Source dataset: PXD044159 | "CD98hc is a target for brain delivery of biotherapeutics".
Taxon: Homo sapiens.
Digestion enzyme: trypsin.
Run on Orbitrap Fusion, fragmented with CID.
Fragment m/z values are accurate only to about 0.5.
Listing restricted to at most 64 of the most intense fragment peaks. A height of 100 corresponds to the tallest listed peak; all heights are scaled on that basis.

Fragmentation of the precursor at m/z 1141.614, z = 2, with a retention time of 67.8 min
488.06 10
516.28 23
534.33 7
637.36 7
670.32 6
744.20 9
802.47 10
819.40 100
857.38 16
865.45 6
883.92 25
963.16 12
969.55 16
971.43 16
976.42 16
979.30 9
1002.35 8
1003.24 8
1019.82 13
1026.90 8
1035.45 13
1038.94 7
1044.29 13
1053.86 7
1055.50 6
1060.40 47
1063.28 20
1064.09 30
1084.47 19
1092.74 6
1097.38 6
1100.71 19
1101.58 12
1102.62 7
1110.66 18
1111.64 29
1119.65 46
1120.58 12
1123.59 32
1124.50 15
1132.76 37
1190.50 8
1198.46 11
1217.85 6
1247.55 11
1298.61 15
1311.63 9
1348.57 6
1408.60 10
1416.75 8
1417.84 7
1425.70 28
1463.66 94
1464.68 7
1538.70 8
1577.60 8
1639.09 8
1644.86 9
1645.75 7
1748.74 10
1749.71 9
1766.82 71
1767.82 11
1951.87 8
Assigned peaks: {"y3": 534.33, "y5": 819.40, "y7": 1035.45, "y8": 1198.46, "y9": 1311.63, "y10": 1425.70, "y11": 1538.70, "y13": 1766.82, "y13 2+": 883.92, "y15": 1951.87, "y15 2+": 976.42, "b5": 744.20, "b6": 857.38, "b7": 971.43, "b8": 1084.47, "b9": 1247.55, "b10": 1348.57, "b11": 1463.66, "b13": 1748.74, "y5-NH3": 802.47, "y10-NH3": 1408.60, "b3 or y3-H2O": 516.28, "precursor-H2O 2+": 1132.76, "b11 isotope": 1464.68, "b13 isotope": 1749.71, "y13 isotope": 1767.82}
What it could be: {"[+229.1629]-TGQPMINLYTDRETGK[+229.1629]": "confident, 99%"}
Elemental formula: C93[13C]8H166N24[15N]2O31S | Share of listed intensity explained: 53% | Bonds covered: 10 of 15 | Protein: RNA-binding protein FUS (FUS, P35637) | Residues: 317-332 | Species: Homo sapiens | Residues whose order the peaks leave open: G2-Q3, P4-M5, R12-E13, T14-K16